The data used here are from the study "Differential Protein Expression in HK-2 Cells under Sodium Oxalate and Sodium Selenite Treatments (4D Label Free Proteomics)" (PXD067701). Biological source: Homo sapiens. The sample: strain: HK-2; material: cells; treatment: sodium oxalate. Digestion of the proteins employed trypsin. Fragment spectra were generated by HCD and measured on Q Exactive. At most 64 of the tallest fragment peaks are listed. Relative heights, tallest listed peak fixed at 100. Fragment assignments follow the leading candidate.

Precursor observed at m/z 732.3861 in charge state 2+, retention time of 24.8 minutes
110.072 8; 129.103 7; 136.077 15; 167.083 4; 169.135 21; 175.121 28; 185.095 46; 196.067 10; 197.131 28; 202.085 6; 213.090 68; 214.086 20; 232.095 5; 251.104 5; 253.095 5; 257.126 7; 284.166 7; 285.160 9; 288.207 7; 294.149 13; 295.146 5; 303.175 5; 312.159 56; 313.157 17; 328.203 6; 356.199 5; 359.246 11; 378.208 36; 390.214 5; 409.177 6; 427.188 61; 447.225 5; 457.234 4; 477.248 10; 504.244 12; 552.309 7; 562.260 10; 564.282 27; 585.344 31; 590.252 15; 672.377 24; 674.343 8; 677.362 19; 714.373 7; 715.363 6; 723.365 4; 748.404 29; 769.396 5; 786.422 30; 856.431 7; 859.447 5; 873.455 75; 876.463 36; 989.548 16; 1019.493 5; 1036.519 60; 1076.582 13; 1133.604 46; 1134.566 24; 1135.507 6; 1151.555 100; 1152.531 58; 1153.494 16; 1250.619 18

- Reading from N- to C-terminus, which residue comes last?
  Arginine, i.e. R.

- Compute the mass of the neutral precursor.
  M = (m/z − 1.00728) × 2 = 1462.758 Da.

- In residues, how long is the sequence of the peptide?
  Residues: 15.

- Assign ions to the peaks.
  y1 +R 175.121; y3 +SQ 390.214; y4 +S 477.248; y5 +S 564.282; y6 +L 677.362; y7 +A 748.404; y8 +Q 876.463; y9 +L 989.548; y10 +S 1076.582; y11 +G 1133.604; b3 +GSS 232.095; b3-H2O 214.086; b4-H2O 313.157; b9-H2O 769.396

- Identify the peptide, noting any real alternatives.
  GSSVGSLQALSSSQR
Confidence: very strong
Next best: none

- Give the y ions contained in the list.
  y1, y3, y4, y5, y6, y7, y8, y9, y10 and y11.

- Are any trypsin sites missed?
  No site was missed.

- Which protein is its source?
  Nestin (NES, P48681), residues 1440 to 1454.